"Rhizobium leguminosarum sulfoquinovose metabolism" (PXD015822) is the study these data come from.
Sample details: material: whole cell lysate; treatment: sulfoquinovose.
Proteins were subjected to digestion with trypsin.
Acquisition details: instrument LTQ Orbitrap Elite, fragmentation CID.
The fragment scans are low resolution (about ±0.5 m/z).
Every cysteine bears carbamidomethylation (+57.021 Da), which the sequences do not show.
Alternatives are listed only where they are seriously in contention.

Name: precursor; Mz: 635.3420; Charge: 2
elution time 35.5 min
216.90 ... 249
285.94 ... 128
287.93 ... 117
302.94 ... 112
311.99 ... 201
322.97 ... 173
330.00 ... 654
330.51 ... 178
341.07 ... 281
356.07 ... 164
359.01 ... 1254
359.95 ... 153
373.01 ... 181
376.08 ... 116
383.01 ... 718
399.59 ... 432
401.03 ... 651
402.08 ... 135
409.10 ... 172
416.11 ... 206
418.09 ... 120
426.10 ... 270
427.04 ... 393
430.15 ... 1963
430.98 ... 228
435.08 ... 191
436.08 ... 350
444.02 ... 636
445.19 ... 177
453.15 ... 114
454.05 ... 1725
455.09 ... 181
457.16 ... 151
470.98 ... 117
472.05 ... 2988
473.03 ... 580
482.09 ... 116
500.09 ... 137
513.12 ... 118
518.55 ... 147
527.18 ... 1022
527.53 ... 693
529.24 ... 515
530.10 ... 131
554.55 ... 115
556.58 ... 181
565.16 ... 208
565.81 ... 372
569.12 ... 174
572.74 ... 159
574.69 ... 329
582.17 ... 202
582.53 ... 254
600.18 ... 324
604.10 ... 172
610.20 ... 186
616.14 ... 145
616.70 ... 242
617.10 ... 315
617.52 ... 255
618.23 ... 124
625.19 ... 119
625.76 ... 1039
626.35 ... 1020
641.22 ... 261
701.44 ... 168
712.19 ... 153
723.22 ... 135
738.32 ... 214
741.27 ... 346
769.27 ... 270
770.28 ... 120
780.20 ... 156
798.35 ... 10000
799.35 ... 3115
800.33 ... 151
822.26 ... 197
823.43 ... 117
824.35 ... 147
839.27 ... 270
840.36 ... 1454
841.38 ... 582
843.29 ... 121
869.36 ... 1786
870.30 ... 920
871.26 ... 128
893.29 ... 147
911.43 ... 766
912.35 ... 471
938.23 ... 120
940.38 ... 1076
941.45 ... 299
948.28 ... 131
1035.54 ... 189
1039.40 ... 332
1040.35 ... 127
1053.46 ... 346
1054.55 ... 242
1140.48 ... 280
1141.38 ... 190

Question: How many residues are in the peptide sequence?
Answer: A total of 13 residues.

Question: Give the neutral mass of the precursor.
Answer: Take the m/z, subtract 1.00728, multiply what remains by 2, and you get 1268.669 Da.

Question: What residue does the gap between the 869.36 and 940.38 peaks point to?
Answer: It works out to 71.02, which fits alanine (A) (residue mass 71.04).

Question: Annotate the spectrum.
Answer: y3 +PSR at 359.01, y4 +A at 430.15, y5 +V at 529.24, y6 +A at 600.18, y8 +PT at 798.35, y8++ at 399.59, y9 +A at 869.36, y10 +A at 940.38, y11 +L at 1053.46, y11++ at 527.18, b2 +SE at 216.90, b3 +L at 330.00, b4 +A at 401.03, b5 +A at 472.05, b8 +PTA at 741.27, b9 +V at 840.36, b10 +A at 911.43, y3-H2O at 341.07, y6-H2O at 582.17, b3-H2O at 311.99, b4-H2O at 383.01, b5-H2O at 454.05, parent-H2O++ at 626.35, y3 13C at 359.95, b4 13C at 402.08, y4 13C at 430.98, b5-H2O 13C at 455.09, b5 13C at 473.03, y5 13C at 530.10, y8 13C at 799.35, b9 13C at 841.38, y9 13C at 870.30, b10 13C at 912.35, y10 13C at 941.45, y11 13C at 1054.55

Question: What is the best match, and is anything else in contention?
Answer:
  SELAAPTAVAPSR 99%

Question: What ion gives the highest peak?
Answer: The peak at m/z 798.35 is the ion y8, which here means the last 8 residues (PTAVAPSR), charge 1+.

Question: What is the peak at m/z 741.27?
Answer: The peak at m/z 741.27 is b8: the first 8 residues (SELAAPTA), charge 1+.

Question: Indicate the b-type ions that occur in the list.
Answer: b2, b3, b4, b5, b8, b9 and b10.